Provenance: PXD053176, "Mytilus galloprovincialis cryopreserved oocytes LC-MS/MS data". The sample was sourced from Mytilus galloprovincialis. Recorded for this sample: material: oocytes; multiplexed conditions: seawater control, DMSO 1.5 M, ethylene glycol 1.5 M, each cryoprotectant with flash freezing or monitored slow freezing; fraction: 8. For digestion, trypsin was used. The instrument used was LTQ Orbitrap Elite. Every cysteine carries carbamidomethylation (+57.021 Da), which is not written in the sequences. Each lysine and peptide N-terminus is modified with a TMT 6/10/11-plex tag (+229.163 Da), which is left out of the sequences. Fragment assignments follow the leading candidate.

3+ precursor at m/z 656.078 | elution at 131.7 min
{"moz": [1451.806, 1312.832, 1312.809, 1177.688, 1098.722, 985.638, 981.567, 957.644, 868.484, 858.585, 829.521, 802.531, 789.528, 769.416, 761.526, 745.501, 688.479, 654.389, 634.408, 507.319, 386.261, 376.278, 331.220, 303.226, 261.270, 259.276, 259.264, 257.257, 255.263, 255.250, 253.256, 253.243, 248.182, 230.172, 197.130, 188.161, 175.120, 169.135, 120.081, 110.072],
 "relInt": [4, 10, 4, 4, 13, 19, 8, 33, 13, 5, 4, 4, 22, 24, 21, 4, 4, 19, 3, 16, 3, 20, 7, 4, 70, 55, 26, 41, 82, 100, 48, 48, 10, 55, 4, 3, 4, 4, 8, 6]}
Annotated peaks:
mz,ion
376.278,y1
507.319,y2
654.389,y3
769.416,y4
868.484,y5
981.567,y6
1177.688,y8
331.220,b1
688.479,b2
789.528,b3
1312.832,b8
386.261,b3-H2O++
303.226,a1
761.526,a3
120.081,immonium F
230.172,tag ion
Peptide call: TKTPVLVDFMK
Confidence: confident
Formula: C83[13C]12H159N16[15N]3O22S
Explained intensity: 29%
Bond coverage: 9 of 10
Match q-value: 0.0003
Source protein: alpha-L-fucosidase (MGAL_10B060485, A0A8B6HR56)
Location: 327-337
Residues whose order the peaks leave open: P4-V5